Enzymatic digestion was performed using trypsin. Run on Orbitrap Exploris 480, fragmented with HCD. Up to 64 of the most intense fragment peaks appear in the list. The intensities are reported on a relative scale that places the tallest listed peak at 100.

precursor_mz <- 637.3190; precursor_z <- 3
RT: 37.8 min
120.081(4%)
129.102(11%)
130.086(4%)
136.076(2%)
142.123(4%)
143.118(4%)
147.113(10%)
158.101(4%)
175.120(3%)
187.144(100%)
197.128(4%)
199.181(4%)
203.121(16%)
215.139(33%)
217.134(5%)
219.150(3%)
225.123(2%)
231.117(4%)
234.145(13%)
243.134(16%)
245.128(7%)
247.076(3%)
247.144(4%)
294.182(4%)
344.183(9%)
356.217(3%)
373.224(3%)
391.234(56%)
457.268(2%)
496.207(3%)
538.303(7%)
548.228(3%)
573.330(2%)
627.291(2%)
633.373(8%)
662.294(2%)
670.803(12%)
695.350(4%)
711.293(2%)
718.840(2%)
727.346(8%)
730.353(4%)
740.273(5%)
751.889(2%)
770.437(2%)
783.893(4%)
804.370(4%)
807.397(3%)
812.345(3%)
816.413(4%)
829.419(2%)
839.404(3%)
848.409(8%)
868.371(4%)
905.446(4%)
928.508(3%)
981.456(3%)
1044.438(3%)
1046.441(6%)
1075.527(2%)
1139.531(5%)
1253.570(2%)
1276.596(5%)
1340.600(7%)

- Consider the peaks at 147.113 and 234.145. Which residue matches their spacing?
  Gap: 87.032 | Match: serine (S) | Residue mass: 87.032

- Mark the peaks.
  y1 +K (147.113) | y2 +S (234.145) | y4 +M[+15.9949]D (496.207) | y6 +ED (740.273) | y7 +K (868.371) | y8 +I (981.456) | y10 +GT (1139.531) | y11 +N (1253.570) | y11++ (627.291) | y12 +S (1340.600) | y12++ (670.803) | y13++ +I (727.346) | y14++ +L (783.893) | y15++ +E (848.409) | b2 +TI (215.139) | b3 +E (344.183) | b4 +L (457.268) | y1-H2O (129.102) | y1-NH3 (130.086) | y7-CH4SO (804.370) | y10-CH4SO (1075.527) | y12-CH4SO (1276.596) | y12-NH3++ (662.294) | y13-CH4SO++ (695.350) | y14-CH4SO++ (751.889) | y15-CH4SO++ (816.413) | y15-H2O++ (839.404) | b2-H2O (197.128) | a2 (187.144) | internal IE-H2O (225.123) | internal IE (243.134) | internal IEL (356.217)

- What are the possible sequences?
  TIELISNGTIKEDM[+15.9949]DSK
Posterior probability: 99%